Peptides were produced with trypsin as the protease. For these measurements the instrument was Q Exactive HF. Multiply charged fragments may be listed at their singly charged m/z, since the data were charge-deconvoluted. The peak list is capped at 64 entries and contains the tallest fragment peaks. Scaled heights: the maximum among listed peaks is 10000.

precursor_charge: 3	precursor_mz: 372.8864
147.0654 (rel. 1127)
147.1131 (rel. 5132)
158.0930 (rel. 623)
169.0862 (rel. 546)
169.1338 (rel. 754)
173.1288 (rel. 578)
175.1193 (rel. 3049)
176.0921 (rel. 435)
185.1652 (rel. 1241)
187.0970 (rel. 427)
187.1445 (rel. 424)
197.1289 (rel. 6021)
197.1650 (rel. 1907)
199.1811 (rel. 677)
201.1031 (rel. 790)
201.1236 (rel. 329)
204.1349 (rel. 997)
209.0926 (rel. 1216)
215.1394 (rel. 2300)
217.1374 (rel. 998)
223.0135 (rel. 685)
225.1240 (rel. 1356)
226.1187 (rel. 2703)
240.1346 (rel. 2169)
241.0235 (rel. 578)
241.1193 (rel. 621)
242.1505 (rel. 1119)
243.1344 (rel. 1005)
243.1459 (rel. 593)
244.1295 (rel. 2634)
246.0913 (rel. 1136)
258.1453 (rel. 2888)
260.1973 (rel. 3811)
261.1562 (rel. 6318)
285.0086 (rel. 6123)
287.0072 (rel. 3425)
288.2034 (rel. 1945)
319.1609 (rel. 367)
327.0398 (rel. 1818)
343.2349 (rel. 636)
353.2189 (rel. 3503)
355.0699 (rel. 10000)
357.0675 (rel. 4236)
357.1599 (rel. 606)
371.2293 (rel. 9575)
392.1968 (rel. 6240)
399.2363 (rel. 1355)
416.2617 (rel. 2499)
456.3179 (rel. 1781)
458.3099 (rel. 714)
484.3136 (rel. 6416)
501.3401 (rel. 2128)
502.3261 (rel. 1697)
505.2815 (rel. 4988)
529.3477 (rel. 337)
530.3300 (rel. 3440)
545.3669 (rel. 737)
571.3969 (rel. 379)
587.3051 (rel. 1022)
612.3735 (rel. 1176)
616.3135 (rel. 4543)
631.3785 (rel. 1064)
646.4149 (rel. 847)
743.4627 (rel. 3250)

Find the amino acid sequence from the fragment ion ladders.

The precursor ion (m/z 372.8864, charge 3+) has a neutral mass of 1115.637 Da.

y series, C-terminal residue first, counted from water plus a proton (19.018):
y1 147.1131: +128.0953 = K
y2 261.1562: +114.0431 = N
y3 392.1968: +131.0406 = M
y4 505.2815: +113.0847 = L/I
Gap from the last y ion to MH+: 611.36 = a gap (residues unknown)

Beginning at a proton (1.007), read the b ions from the N-terminus:
b2 258.1453: +257.1380 = possibly E + K, or R + T (order not shown)
b3 371.2293: +113.0840 = L/I
b4 484.3136: +113.0843 = L/I
b5 612.3735: +128.0599 = Q

So far the sequence reads [257.1380 Da]LLQLMNK, with masses in place of the unread parts. L = Leu or Ile.

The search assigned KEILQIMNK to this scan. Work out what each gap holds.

KE accounts for the 257.1380 gap (calc. 257.138).
Total: 1115.637 Da calculated, 1115.637 Da from the precursor.

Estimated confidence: almost certain
Peak assignments:
b3: 371.23
b4: 484.31
y2: 261.16
y3: 392.20
y1: 147.11
y4: 505.28
y5-NH3: 616.31
b3-H2O: 353.22
b2: 258.15
y2-NH3: 244.13
b2-H2O: 240.13
a4: 456.32
b5: 612.37
a3: 343.23
b2-NH3: 241.12
y2-H2O: 243.15